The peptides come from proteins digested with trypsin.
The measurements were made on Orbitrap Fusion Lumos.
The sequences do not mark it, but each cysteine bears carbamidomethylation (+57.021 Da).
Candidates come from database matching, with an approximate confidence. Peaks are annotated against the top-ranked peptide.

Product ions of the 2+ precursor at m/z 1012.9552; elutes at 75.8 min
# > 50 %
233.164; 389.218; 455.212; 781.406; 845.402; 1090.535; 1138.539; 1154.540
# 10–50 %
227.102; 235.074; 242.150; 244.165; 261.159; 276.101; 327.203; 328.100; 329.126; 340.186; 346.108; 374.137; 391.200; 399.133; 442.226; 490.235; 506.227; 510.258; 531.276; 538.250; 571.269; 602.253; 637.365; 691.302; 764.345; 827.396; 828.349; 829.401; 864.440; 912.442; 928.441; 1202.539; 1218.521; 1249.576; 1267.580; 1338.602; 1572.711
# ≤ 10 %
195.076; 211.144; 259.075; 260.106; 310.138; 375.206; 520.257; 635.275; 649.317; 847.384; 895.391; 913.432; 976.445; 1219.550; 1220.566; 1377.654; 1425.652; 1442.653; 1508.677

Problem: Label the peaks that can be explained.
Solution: y2 +PK 244.165, y3 +M[Oxidation] 391.200, y4 +D 506.227, y5 +E 635.275, y7 +PL 845.402, y8 +M 976.445, y10 +PE 1202.539, b2 +FL 261.159, b3 +Q 389.218, y3-CH4SO 327.203, y4-CH4SO 442.226, y5-CH4SO 571.269, y7-CH4SO 781.406, y7-H2O 827.396, y8-CH4SO 912.442, y10-CH4SO 1138.539, y11-CH4SO 1267.580, y13-CH4SO 1425.652, a2 233.164, int(PLE) 340.186, int(PLED) 455.212

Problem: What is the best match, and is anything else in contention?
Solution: FLQM[Oxidation]SAEPEMPLEDM[Oxidation]PK (confidence 0.95)

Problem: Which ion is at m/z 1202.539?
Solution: mz=1202.539; ion=y10; description=the last 10 residues (PEMPLEDMPK), charge 1+

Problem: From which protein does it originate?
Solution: 2-oxoglutarate dehydrogenase, mitochondrial (g.20848, A0A1B6EUW2, Cuerna arida), residues 782 to 798; the same sequence is also encoded elsewhere (other genes: 1).